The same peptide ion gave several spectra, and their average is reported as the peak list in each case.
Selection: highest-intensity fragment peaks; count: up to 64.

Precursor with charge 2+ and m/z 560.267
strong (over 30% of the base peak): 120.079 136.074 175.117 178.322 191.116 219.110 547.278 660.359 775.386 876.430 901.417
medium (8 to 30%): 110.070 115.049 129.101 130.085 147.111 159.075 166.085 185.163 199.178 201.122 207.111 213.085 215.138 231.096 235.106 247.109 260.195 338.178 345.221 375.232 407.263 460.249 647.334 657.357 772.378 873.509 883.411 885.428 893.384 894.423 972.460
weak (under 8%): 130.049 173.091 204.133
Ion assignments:
m/z 175.117: y1
m/z 345.221: y3
m/z 460.249: y4
m/z 547.278: y5
m/z 660.359: y6
m/z 775.386: y7
m/z 876.430: y8
m/z 115.049: b2
Leading candidate: GGETDLSDAVR - confident, 99%
Elemental formula: C44H74N14O20 | Calculated mass: 1118.5204 Da | Organism: Escherichia coli | Order not shown by the fragments: A9-V10

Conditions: Sample species: Escherichia coli. Frag. method: HCD.